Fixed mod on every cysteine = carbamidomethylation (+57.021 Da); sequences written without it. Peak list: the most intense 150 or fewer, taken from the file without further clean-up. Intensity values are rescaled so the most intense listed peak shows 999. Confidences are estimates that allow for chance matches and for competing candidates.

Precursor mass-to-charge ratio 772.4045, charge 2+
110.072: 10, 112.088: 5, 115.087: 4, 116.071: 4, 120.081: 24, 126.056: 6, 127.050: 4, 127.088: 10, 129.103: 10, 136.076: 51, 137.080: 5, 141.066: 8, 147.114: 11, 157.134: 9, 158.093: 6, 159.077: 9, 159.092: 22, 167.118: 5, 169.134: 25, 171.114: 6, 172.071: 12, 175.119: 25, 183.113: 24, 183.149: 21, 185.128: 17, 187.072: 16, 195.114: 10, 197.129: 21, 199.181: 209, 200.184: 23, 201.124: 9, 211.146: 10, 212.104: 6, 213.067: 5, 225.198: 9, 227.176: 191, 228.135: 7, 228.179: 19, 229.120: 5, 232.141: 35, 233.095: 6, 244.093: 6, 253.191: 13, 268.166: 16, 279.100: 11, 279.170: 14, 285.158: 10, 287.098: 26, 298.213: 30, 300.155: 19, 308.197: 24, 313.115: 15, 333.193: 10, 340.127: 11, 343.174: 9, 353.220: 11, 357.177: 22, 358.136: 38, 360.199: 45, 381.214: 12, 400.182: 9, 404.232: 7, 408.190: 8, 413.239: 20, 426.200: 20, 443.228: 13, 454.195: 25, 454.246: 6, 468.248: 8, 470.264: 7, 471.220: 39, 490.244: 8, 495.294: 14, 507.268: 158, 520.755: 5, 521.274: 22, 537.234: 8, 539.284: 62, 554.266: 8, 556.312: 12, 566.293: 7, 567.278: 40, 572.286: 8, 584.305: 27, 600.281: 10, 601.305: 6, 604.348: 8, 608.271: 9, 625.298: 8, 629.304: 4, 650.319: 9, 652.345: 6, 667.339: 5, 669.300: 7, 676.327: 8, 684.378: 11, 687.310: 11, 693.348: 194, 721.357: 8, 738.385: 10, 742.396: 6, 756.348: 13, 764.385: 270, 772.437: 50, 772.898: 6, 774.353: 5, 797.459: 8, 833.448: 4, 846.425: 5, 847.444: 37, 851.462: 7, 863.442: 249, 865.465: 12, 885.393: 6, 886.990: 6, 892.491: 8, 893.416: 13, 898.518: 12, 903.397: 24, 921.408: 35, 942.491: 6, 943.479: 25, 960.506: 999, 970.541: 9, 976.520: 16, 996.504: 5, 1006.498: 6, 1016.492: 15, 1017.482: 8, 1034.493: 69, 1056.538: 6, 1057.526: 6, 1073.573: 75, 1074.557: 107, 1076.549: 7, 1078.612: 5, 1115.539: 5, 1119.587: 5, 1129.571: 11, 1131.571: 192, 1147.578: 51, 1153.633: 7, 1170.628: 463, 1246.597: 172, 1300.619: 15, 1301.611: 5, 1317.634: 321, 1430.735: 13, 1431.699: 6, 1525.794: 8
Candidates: {"ILADGNPVAWFQGR": "99%"}
Modifications: none | Precursor mass error: +0.1 ppm | Backbone bonds with an ion: 11 of 13 | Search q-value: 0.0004 | Stretches of unproven order: P7-V8
Assignments: 960.506 (y8), 1317.634 (y12), 764.385 (y6), 199.181 (a2), 693.348 (y5), 1131.571 (y10), 227.176 (b2), 1246.597 (y11), 507.268 (y4), 1074.557 (y9), 360.199 (y3), 567.278 (b6-NH3), 358.136 (internal ADGN), 232.141 (y2), 298.213 (b3), 584.305 (b6), 287.098 (internal DGN), 169.134 (internal PV-CO), 943.479 (y8-NH3), 175.119 (y1), 120.081 (imm F), 200.184 (a2 M+1), 159.092 (imm W), 357.177 (internal LADG), 197.129 (internal PV), 413.239 (b4), 300.155 (internal LAD), 228.179 (b2 M+1), 185.128 (internal LA), 268.166 (internal PVA), 187.072 (internal AD), 1300.619 (y12-NH3), 172.071 (internal GN), 556.312 (a6), 159.077 (internal AD-CO), 343.174 (y3-NH3), 650.319 (y12-H2O++), 157.134 (internal LA-CO), 676.327 (y5-NH3), 490.244 (y4-NH3), 566.293 (y10++), 470.264 (b5), 851.462 (b9), 158.093 (y1-NH3), 244.093 (internal ADG), 454.246 (internal PVAW), 171.114 (internal VA), 1057.526 (y9-NH3), 212.104 (internal NP), 846.425 (y7-NH3), 112.088 (imm R-NH3), 833.448 (b9-H2O)

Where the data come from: In terms of species, the sample is from Pseudomonas aeruginosa BWHPSA046. Conditions of this sample: strain: PAO1; material: total cell lysate; extract: streptavidin enrichment of desthiobiotin-clicked proteins. Protease: trypsin. The mass spectrometer used for acquisition was Q Exactive Plus. Fragment peaks have been charge-reduced to 1+ wherever their charge could be determined.